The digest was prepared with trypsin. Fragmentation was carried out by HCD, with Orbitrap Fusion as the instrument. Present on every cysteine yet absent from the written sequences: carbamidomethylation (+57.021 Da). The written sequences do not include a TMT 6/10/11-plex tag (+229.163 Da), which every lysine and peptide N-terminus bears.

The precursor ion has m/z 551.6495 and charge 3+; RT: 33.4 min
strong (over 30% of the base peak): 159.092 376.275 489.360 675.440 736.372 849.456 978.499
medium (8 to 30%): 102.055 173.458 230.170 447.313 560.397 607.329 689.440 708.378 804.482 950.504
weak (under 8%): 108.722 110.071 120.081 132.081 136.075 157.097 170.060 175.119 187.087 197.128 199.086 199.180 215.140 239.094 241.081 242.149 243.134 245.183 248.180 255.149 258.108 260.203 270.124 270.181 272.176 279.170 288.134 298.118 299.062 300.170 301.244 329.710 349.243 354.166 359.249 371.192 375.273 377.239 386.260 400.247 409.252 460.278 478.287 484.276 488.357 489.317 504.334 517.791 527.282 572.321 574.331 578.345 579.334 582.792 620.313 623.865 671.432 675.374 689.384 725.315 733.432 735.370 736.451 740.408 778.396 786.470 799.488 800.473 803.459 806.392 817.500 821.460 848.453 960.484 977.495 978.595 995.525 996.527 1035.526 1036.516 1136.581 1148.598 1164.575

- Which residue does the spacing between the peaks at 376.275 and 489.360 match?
  They sit 113.085 apart, and that matches leucine or isoleucine (L/I) (residue mass 113.084).

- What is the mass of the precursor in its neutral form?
  That works out to 1651.927 Da: (m/z − 1.00728) × 3.

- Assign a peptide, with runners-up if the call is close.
  FTEEIEWLK
Conf.: high, 99%

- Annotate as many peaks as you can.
  376.275 [y1] | 736.372 [b4] | 489.360 [y2] | 978.499 [b6] | 159.092 [Imm-W] | 675.440 [y3] | 849.456 [b5] | 607.329 [b3] | 804.482 [y4] | 102.055 [Imm-E] | 708.378 [a4] | 230.170 [tag ion] | 950.504 [a6] | 120.081 [Imm-F] | 821.460 [a5] | 329.710 [y3-NH3++] | 786.470 [y4-H2O] | 478.287 [b2] | 377.239 [b1] | 272.176 [int(WL-CO)] | 243.134 [int(EI)] | 1164.575 [b7] | 579.334 [a3] | 1136.581 [a7] | 359.249 [y1-NH3] | 245.183 [y2++] | 300.170 [int(WL)] | 960.484 [b6-H2O] | 215.140 [int(EI-CO)] | 349.243 [a1] | 460.278 [b2-H2O]

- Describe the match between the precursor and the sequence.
  The deviation from the calculated m/z of 551.6482 is +2.4 ppm.

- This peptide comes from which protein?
  Ropporin-1A (ROPN1, Q9HAT0), residues 113 to 121 (shared; other genes: 1).

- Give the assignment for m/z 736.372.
  The ion b4 gives the peak at m/z 736.372; it corresponds to the first 4 residues (FTEE), charge 1+.

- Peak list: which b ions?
  b1, b2, b3, b4, b5, b6 and b7.